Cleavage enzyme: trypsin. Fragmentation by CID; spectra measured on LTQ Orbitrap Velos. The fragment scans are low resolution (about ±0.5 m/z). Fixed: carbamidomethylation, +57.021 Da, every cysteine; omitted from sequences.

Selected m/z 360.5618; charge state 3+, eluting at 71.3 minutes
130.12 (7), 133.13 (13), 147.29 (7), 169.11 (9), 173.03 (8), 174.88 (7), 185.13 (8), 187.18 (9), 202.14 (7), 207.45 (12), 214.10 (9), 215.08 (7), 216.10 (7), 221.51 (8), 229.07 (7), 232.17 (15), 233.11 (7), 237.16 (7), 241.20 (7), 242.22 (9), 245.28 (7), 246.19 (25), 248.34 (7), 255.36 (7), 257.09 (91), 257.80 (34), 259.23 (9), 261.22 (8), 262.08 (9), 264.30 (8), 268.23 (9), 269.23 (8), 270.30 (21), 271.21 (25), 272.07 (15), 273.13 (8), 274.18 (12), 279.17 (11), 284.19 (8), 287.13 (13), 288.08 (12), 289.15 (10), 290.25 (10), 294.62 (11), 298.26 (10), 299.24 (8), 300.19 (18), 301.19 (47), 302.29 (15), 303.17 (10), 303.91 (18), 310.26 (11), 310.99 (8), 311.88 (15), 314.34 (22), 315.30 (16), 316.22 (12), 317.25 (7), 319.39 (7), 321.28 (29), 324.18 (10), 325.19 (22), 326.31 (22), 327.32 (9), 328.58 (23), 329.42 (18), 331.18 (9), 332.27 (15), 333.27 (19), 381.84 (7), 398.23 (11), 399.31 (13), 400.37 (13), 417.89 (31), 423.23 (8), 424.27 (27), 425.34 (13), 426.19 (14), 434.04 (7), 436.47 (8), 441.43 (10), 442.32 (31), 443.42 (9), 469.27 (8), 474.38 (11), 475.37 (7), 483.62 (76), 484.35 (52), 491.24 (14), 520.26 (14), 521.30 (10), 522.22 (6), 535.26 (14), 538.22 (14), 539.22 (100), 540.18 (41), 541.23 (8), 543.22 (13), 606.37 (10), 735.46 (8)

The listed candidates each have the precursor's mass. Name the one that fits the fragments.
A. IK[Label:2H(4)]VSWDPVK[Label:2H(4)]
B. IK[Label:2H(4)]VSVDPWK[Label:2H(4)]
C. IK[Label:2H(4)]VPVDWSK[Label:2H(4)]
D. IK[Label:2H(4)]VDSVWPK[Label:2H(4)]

Pick C, IK[Label:2H(4)]VPVDWSK[Label:2H(4)].

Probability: 0.98
Fragment ions:
- 246.19: b2
- 270.30: y4++
- 271.21: b5++
- 417.89: y7++
- 424.27: y3
- 442.32: b4
- 443.42: b4 M+1
- 483.62: y8++
- 539.22: y4
- 540.18: y4 M+1
- 735.46: y6